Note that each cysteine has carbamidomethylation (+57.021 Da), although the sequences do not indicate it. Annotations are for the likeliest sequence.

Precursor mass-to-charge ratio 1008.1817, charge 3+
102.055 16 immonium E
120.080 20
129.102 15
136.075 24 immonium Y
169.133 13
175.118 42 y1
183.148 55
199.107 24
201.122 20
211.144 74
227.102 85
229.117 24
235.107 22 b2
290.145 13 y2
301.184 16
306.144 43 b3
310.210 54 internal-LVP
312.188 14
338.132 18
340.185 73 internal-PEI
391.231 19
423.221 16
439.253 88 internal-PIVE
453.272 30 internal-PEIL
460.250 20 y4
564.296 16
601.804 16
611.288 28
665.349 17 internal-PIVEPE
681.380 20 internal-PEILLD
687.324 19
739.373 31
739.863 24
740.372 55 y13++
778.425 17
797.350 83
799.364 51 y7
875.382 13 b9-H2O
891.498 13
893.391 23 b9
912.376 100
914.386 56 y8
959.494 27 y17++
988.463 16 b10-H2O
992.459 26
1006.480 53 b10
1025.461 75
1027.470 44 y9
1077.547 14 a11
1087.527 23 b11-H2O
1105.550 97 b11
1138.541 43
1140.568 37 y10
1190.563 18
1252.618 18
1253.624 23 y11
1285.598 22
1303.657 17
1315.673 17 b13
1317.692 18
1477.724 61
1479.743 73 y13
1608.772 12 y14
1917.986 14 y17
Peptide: YAAISQDSGLVPIVEPEILLDGEH(ox)GIDR
Confidence: moderate, 70%

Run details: The sample is from Marchantia polymorpha. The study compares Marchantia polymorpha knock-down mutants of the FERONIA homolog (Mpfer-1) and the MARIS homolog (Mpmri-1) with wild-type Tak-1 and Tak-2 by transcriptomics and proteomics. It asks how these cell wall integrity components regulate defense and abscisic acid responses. Conditions of this sample: run type: fraction series; material: thallus with rhizoids; pooled conditions: Tak-1, Tak-2, Mpfer-1, Mpmri-1; extract: strong cation exchange fractionation; fraction: SCX fraction 5. Digestion was done with trypsin. Data were collected with HCD fragmentation on Q Exactive Plus.